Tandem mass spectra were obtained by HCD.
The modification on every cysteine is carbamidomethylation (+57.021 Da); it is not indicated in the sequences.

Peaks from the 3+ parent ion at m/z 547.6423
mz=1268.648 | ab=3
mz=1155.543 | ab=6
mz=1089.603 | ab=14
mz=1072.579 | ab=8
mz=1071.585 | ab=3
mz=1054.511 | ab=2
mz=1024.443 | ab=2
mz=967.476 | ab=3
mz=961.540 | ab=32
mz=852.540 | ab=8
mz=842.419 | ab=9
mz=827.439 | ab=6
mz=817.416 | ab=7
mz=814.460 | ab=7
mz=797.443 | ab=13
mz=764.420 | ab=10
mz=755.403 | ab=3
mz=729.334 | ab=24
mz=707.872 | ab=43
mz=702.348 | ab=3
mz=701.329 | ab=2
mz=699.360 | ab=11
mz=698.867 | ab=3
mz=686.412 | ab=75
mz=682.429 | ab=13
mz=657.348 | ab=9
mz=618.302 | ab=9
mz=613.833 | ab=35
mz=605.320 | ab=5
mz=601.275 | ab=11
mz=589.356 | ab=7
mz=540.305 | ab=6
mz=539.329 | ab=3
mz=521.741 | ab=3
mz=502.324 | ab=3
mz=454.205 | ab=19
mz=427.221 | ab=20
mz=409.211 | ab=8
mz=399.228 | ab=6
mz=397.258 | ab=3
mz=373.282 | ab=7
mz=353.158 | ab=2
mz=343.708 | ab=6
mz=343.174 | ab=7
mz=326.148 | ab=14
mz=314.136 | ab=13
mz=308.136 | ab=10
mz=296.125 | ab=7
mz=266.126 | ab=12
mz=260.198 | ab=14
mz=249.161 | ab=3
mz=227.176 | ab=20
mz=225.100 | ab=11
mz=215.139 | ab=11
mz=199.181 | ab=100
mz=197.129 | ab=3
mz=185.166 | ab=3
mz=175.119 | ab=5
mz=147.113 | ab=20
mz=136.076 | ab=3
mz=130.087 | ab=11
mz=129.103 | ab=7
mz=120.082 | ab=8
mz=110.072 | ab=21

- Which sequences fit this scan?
  LITSHQFQPSELIK (prob. 0.99)

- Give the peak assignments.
  110.072: immonium H | 120.082: immonium F | 129.103: y1-H2O | 130.087: y1-NH3 | 147.113: y1 | 197.129: int IT-H2O | 199.181: a2 | 215.139: int IT | 225.100: int SH | 227.176: b2 | 260.198: y2 | 266.126: int HQ | 296.125: int PSE-H2O | 308.136: int TSH-H2O | 314.136: int PSE | 326.148: int TSH | 343.708: y6++ | 353.158: int SHQ | 373.282: y3 | 399.228: y7-NH3++ | 427.221: int PSEL | 454.205: int TSHQ | 502.324: y4 | 540.305: int PSELI | 589.356: y5 | 605.320: y10-NH3++ | 613.833: y10++ | 657.348: y11++ | 686.412: y6 | 698.867: y12-H2O++ | 699.360: y12-NH3++ | 707.872: y12++ | 755.403: y13-H2O++ | 764.420: y13++ | 797.443: y7-NH3 | 827.439: b7 | 961.540: y8 | 1071.585: y9-H2O | 1072.579: y9-NH3 | 1089.603: y9

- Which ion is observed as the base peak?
  m/z: 199.181 | Ion: a2 | Description: the first 2 residues (LI), charge 1+, minus CO

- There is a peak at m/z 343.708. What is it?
  The ion y6++ accounts for m/z 343.708: the last 6 residues (PSELIK), charge 2+.

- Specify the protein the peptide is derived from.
  Beta-1,3-galactosyltransferase 2 (B3GALT2, O43825), residues 379 to 392.

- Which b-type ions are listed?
  b2 and b7.